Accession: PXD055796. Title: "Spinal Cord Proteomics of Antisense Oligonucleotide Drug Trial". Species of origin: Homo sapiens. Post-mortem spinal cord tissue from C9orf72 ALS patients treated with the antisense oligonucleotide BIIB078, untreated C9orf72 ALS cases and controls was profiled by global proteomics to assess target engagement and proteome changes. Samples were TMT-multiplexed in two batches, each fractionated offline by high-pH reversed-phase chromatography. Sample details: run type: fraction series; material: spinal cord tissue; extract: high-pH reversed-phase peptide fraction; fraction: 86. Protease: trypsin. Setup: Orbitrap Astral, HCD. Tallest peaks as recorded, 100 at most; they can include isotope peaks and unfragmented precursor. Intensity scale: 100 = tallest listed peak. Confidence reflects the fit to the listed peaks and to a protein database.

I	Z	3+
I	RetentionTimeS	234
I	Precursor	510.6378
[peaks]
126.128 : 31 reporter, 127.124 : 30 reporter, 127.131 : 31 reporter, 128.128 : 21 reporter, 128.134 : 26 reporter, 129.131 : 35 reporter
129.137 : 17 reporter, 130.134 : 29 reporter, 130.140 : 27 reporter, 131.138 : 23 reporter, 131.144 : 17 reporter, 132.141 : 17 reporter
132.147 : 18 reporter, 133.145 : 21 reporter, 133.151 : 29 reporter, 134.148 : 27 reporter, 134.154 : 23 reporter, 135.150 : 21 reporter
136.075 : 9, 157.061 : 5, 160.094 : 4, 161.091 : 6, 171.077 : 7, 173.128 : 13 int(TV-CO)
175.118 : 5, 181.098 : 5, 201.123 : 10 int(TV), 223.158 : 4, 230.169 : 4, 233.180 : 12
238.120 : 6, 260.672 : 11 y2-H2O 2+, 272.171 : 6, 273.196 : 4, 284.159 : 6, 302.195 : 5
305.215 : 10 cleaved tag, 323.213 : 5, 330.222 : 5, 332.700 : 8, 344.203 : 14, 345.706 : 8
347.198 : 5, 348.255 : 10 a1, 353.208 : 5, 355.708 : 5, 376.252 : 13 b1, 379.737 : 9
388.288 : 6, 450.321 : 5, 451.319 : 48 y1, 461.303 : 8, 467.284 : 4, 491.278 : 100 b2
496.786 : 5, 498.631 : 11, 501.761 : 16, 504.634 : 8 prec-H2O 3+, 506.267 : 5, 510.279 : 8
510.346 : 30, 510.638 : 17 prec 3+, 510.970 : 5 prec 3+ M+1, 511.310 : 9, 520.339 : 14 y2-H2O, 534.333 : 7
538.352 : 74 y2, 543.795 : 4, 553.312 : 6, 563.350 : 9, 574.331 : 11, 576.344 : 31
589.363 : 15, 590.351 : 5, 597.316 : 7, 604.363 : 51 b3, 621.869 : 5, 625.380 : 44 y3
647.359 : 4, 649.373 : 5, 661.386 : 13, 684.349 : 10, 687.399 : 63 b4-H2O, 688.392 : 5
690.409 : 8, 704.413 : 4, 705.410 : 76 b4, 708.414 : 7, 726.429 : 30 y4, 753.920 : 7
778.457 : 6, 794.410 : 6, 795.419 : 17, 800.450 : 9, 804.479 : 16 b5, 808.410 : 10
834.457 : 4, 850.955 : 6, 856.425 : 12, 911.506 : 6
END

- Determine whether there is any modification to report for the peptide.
  Yes. Present: a TMTpro tag on the N-terminus and a TMTpro tag on K9.

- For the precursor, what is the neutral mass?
  1528.892 Da, from (m/z − 1.00728) × 3.

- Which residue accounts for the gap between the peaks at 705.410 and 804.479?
  The residue mass of valine (V) is 99.068, which matches the gap of 99.069.

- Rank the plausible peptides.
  {"[TMTpro]-ADITVTSSK[TMTpro]": 0.99}

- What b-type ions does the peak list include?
  b1, b2, b3, b4 and b5.

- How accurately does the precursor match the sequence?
  A theoretical m/z of 510.6392 puts the error at -2.7 ppm.

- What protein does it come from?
  Microtubule-actin cross-linking factor 1, isoforms 6/7 (MACF1, O94854), residues 1671 to 1679.